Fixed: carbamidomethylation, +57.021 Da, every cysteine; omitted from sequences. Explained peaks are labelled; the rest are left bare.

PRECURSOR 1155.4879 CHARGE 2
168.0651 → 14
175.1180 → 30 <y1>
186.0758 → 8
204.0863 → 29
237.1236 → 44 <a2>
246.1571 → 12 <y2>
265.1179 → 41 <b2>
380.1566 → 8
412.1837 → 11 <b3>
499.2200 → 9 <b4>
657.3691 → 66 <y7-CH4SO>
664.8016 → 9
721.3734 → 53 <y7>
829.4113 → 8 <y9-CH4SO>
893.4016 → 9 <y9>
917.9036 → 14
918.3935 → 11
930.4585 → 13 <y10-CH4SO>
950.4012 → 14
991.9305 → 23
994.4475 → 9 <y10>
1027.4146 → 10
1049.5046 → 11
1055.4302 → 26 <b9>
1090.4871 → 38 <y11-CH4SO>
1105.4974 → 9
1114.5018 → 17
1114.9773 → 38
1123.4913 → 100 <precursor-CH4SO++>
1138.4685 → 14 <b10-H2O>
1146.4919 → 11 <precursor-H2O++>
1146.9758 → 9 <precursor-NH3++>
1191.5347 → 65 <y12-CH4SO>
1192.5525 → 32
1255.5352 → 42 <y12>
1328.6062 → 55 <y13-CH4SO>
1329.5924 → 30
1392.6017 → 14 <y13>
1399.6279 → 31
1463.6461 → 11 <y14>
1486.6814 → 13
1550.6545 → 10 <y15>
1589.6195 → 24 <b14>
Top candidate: TYFSCTSAHTCTGDGTAM[Oxidation]VAR (confidence 99%)
Mods: oxidation on M18
Monoisotopic mass: 2308.9511 Da
Intensity explained: 69%
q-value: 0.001
Protein: FAD-dependent oxidoreductase 2 FAD-binding domain-containing protein (DPMN_021446, A0A9D4NP31)
Observed mass: 2308.961 Da
Residues whose order the peaks leave open: T1-Y2, C5-T6, T10-C11, G13-D14, G15-V19

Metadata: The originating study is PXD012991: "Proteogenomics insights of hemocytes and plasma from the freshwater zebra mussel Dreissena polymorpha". Origin (species): Dreissena polymorpha. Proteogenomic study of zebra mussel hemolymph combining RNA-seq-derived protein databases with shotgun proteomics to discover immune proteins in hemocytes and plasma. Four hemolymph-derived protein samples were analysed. The proteins had been digested by trypsin. The measurements were made on Q Exactive.